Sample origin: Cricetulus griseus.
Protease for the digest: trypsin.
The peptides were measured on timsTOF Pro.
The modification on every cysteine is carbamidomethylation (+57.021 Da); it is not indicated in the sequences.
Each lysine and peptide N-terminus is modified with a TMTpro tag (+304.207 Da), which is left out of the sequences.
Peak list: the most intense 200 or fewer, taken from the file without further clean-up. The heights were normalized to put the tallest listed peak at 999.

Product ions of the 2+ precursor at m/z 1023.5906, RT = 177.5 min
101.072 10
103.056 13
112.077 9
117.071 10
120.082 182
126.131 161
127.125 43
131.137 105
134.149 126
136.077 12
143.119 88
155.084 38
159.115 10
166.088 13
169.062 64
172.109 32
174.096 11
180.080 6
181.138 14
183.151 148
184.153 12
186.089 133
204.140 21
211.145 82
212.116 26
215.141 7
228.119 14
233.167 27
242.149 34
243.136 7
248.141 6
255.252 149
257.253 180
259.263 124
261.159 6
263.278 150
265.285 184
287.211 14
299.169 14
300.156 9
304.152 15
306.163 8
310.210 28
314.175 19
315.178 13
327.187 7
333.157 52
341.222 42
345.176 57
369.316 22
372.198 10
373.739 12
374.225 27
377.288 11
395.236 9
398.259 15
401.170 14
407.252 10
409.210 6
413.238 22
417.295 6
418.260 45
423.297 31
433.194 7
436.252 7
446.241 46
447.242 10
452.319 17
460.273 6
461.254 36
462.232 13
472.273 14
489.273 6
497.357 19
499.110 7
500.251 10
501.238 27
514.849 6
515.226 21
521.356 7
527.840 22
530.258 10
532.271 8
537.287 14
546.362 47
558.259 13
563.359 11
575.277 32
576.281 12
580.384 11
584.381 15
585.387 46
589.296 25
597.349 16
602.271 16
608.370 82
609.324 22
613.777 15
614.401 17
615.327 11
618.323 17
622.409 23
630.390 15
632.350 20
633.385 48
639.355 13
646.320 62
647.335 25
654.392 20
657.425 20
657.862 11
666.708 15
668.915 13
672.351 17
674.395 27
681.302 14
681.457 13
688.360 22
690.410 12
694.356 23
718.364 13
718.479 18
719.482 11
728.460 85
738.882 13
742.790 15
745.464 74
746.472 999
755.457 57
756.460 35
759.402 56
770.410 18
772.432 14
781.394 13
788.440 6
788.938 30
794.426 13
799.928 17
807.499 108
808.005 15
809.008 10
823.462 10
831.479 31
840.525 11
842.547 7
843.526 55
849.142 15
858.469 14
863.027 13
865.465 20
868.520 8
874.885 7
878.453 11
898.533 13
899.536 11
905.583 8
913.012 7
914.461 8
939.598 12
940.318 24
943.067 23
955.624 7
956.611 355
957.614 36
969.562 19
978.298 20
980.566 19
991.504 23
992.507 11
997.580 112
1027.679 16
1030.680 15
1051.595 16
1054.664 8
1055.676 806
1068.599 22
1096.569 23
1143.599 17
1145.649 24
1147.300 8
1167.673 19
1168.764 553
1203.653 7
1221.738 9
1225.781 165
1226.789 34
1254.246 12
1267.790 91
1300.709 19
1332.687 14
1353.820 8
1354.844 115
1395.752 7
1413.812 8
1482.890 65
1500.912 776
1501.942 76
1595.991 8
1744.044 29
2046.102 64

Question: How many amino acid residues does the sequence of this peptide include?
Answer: The peptide is 16 residues long.

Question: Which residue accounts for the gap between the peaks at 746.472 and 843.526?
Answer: The two peaks differ by 97.054; this matches proline (P), residue mass 97.053.

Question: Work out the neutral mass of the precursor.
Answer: 2045.167 Da, obtained as 2 × (m/z − 1.00728).

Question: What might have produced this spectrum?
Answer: IQSIPLVIGQFLEAVD (99%)

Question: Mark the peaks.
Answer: 101.072 imm. Q; 120.082 imm. F; 126.131 reporter ion; 127.125 reporter ion; 131.137 reporter ion; 134.149 reporter ion; 183.151 internal-IP-CO; 184.153 internal-IP-CO isotope; 186.089 internal-GQ; 211.145 internal-IP; 243.136 internal-LE; 261.159 internal-FL; 299.169 internal-IGQ; 300.156 internal-EAV; 304.152 y3; 310.210 internal-PLV; 333.157 internal-GQF; 413.238 internal-LEAV; 423.297 internal-IPLV; 433.194 y4; 446.241 internal-IGQF; 447.242 internal-IGQF isotope; 546.362 b2; 633.385 b3; 718.479 a4; 719.482 a4 isotope; 728.460 b4-H2O; 746.472 b4; 843.526 b5; 939.598 b6-NH3; 956.611 b6; 957.614 b6 isotope; 991.504 y9; 992.507 y9 isotope; 1027.679 a7; 1055.676 b7; 1168.764 b8; 1203.653 y11; 1225.781 b9; 1226.789 b9 isotope; 1300.709 y12; 1353.820 b10; 1413.812 y13; 1482.890 b11-H2O; 1500.912 b11; 1595.991 b12-H2O

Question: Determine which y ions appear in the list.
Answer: y3, y4, y9, y11, y12 and y13.